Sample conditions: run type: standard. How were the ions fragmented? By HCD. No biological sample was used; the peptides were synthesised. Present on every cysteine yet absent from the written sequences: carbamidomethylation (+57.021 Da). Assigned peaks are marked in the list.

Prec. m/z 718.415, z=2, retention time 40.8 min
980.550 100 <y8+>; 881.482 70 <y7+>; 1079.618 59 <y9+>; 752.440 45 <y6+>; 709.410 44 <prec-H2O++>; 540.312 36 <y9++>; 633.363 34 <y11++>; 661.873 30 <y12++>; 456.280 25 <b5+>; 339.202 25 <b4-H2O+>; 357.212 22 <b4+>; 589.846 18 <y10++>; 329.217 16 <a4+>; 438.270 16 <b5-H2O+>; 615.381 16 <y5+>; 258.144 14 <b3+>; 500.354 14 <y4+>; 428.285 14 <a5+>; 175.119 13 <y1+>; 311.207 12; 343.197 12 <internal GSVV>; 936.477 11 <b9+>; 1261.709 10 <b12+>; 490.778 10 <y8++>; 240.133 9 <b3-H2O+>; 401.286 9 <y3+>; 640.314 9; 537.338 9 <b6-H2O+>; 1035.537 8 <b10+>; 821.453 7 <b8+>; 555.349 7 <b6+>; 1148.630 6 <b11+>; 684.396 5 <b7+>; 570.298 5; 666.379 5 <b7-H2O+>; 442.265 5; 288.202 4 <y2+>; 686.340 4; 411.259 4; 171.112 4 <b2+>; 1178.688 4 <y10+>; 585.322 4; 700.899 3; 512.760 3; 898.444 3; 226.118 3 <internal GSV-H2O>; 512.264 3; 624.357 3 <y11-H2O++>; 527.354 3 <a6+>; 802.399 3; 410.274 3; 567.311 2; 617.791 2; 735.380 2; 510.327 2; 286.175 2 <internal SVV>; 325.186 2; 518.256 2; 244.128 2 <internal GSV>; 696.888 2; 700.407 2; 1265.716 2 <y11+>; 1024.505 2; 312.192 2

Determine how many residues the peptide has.
13 amino acid residues.

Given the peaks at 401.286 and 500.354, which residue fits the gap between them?
gap=99.068; residue=valine (V); residue mass=99.068

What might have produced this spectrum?
LGSVVVEHDVLLR
Probability correct: 99%

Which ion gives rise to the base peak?
m/z 980.550 is due to y8+, that is, the last 8 residues (VEHDVLLR), charge 1+.

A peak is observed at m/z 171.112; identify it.
m/z 171.112, ion b2+, the first 2 residues (LG), charge 1+.

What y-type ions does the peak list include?
y1, y2, y3, y4, y5, y6, y7, y8, y9, y10, y11 and y12.

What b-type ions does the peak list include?
b2, b3, b4, b5, b6, b7, b8, b9, b10, b11 and b12.